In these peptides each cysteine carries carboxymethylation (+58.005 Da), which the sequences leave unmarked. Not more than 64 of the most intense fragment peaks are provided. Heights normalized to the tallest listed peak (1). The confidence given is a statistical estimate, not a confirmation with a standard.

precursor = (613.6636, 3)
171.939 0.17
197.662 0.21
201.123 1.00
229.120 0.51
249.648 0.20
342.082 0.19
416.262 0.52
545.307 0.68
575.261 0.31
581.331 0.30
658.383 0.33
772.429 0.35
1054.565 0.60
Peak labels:
  416.26 y4
  545.31 y5
  658.38 y6
  772.43 y7
  1054.57 y11
  229.12 b2
  581.33 b6-H2O
  201.12 a2
Call: DLLGTVWGGPANLEAVAR
Confidence in the match: fairly high, 90%
Precursor mass error: +0.2 ppm; Intensity explained: 80%; Cleavages seen: 6 of 17; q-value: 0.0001; Species: Sus scrofa; Order not fixed by the main ion series: D1-L2, L3-W7, G8-A11, A15-R18

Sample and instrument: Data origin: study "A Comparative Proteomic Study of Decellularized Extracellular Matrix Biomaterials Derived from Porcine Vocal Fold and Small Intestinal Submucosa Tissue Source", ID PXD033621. The specimen is from Sus scrofa. The study compares the proteomes of decellularized extracellular matrix (dECM) biomaterials from two porcine tissue sources. Native vocal fold tissue, vocal fold dECM, and a commercial small intestinal submucosa dECM were each analysed in six runs. Recorded for this sample: material: vocal fold; treatment: native (not decellularized). Enzyme: trypsin. Recorded on Orbitrap Fusion.